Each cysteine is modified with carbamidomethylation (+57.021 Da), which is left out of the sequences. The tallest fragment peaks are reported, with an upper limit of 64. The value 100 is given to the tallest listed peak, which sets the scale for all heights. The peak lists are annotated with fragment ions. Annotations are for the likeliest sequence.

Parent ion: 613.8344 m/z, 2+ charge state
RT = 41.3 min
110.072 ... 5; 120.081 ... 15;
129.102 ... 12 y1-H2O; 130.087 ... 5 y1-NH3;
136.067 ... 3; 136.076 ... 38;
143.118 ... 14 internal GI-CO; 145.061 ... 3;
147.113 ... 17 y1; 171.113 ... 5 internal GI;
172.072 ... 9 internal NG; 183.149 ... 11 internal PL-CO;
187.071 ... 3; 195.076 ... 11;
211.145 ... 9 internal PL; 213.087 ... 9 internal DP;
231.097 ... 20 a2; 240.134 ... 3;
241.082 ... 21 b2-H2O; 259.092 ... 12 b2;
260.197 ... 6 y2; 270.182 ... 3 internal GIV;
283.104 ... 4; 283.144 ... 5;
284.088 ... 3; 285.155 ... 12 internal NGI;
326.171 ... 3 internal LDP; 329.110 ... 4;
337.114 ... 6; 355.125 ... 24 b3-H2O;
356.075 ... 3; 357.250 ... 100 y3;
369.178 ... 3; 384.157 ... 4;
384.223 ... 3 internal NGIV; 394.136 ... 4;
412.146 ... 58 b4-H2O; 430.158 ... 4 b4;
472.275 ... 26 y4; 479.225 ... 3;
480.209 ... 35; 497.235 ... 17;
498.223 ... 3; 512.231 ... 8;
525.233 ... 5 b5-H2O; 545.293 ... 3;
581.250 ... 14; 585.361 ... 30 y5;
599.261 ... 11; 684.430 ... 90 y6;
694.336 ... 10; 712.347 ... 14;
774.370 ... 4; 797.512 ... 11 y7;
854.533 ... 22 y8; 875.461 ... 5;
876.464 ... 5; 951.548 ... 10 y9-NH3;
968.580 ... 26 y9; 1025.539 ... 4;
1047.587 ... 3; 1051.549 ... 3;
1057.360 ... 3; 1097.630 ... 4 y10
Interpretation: EENGIVLDPLK
Probability correct: 99%
PTMs: none | Mass error: -1.0 ppm | Matched intensity: 69% | Cleavages seen: 10 of 10 | From protein: Ceramide transfer protein (CERT1, Q9Y5P4) | Position in protein: 435-445 | Neutral mass: 1225.654 Da | Order not shown by the fragments: none

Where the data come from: Organism: Homo sapiens. Fragmentation by HCD.